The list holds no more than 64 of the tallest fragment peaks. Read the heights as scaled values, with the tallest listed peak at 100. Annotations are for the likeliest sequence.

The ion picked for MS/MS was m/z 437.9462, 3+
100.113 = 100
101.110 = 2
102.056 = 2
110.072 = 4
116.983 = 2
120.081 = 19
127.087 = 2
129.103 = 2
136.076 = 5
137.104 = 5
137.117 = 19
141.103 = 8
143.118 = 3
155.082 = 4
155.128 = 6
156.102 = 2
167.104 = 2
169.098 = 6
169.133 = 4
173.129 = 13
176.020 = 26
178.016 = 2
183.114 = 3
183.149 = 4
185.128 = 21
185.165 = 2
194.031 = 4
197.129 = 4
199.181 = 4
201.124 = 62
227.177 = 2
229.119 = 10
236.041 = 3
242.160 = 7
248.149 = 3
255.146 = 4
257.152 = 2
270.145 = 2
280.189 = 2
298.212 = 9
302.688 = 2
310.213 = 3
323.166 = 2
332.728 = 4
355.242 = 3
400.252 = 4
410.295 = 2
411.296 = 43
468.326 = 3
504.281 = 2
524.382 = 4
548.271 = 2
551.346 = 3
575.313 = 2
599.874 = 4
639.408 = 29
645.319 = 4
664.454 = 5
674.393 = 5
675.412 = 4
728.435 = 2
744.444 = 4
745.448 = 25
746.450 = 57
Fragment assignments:
Imm-E	102.056
y1-H2O	137.117
y1	155.128
a2	183.149
y2	242.160
y6++	332.728
y3	355.242
y11+++	400.252
y4	468.326
y10++	551.346
y11++	599.874
y6	664.454
b7	745.448
Proposed peptide: LPATEK(+8)PVLLSK(+8), probability 85%
Modified residues: a heavy SILAC label on K6 and a heavy SILAC label on K12
Precursor mass error: +1.8 ppm
Share of listed intensity explained: 14%
Bonds covered: 8 of 11
Protein: Hypoxia up-regulated protein 1 (HYOU1, Q9Y4L1)
Precursor neutral mass: 1310.817 Da
Order not shown by the fragments: A3-K6

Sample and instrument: Sample conditions: organism: Homo sapiens; hepatitis C virus; strain: Huh7.5; material: cell lysate streptavidin pull-down; extract: biotinylated proteins, streptavidin enrichment, in-gel trypsin digest. Digestion: trypsin. The peptide ions were fragmented by HCD; the mass spectrometer was Q Exactive.